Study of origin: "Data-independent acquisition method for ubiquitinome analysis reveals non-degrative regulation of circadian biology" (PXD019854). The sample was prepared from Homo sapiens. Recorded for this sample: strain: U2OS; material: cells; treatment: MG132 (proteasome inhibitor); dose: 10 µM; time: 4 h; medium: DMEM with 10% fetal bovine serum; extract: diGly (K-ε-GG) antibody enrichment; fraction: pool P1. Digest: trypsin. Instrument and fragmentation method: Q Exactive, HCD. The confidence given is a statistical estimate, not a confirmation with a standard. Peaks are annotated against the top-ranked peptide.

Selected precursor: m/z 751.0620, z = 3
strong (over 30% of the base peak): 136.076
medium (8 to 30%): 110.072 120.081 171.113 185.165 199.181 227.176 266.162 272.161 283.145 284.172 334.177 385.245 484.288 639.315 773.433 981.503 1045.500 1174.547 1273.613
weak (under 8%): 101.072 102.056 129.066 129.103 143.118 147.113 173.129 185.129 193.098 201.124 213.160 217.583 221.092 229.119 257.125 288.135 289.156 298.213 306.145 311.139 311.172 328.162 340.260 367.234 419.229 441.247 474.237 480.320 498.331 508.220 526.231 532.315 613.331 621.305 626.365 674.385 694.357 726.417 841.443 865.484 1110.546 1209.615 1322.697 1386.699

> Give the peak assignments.
102.056: immonium E; 110.072: immonium H; 120.081: immonium F; 129.103: y_1-H2O; 136.076: immonium Y; 143.118: a_2; 147.113: y_1; 171.113: b_2; 173.129: internal SL-CO; 185.129: internal AL; 185.165: internal LV-CO; 193.098: internal GY-CO; 199.181: internal LI-CO; 201.124: internal SL; 213.160: internal LV; 221.092: internal GY; 227.176: internal LI; 229.119: internal VE; 266.162: y_2-H2O; 272.161: internal SAL; 283.145: internal YF-CO; 284.172: y_2; 288.135: internal FSA-H2O; 298.213: internal ALI; 306.145: internal FSA; 311.139: internal YF; 334.177: b_3; 340.260: internal LIL; 385.245: internal SALI; 419.229: internal FSAL; 484.288: y_4; 613.331: y_5; 621.305: b_6-H2O; 639.315: b_6; 694.357: y_18+++; 726.417: y_6; 841.443: y_7; 865.484: b_8; 981.503: y_9-CH4SO; 1045.500: y_9; 1110.546: y_10-CH4SO; 1174.547: y_10; 1209.615: y_11-CH4SO; 1273.613: y_11; 1322.697: y_12-CH4SO; 1386.699: y_12

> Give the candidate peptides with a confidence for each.
IGYFSALILVEGM(+15.99)DIESLHK (confident)